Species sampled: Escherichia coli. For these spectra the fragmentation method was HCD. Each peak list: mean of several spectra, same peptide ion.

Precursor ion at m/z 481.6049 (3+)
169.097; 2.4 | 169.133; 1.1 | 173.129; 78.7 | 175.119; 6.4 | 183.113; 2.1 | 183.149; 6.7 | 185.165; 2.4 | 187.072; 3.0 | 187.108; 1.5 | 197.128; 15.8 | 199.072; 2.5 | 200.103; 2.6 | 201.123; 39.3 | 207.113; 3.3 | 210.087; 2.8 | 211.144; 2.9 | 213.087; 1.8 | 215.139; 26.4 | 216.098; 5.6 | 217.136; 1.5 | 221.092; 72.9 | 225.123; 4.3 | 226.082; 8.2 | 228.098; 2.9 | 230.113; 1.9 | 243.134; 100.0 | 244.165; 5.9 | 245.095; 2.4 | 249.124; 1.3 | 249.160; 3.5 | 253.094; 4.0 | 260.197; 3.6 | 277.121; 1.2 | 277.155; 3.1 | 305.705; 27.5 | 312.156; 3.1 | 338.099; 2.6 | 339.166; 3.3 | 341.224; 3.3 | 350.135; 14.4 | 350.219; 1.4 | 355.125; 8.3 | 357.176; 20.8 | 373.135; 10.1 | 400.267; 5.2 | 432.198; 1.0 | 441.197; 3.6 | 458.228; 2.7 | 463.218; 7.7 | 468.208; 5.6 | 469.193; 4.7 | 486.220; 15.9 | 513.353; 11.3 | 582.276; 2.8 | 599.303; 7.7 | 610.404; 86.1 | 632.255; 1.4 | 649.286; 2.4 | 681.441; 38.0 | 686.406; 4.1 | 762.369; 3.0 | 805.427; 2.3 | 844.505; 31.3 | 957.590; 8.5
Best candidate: IENELYAPIRPK
ID confidence: secure, 99%
PTMs: none | Molecular formula: C66H107N17O19 | Cleavages seen: 9 of 11 | Species: Escherichia coli
What each peak is: 243.134 (b2), 610.404 (y5), 681.441 (y6), 844.505 (y7), 305.705 (y5^2+), 215.139 (a2), 357.176 (b3), 486.220 (b4), 513.353 (y4), 373.135 (ENE internal), 957.590 (y8), 355.125 (ENE-18 internal), 599.303 (b5), 183.149 (PI-28 internal), 244.165 (y2), 468.208 (b4-18), 400.267 (y3), 469.193 (b4-17), 225.123 (b2-18), 249.160 (LY-28 internal), 341.224 (y6^2+), 339.166 (b3-18), 277.155 (LY internal), 762.369 (b6), 211.144 (PI internal), 582.276 (b5-17), 458.228 (a4), 169.097 (AP internal)